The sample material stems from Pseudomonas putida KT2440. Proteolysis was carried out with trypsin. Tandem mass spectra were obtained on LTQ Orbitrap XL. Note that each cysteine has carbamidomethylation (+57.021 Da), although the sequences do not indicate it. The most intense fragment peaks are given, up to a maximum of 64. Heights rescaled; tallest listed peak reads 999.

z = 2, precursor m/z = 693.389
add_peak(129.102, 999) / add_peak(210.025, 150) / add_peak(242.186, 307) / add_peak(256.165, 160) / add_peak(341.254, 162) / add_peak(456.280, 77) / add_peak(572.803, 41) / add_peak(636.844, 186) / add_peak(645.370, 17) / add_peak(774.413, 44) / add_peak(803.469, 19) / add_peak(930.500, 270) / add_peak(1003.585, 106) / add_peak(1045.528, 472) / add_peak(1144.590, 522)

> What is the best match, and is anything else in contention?
1. IKVN[+0.9840]GVEATLGQR (0.99)

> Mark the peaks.
ion	m/z
y6	645.370
y7	774.413
y9	930.500
y10	1045.528
y11	1144.590
y11²⁺	572.803
y12²⁺	636.844
b2	242.186
b3	341.254
b4	456.280

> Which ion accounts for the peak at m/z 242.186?
The peak at m/z 242.186 belongs to b2, i.e. the first 2 residues (IK), charge 1+.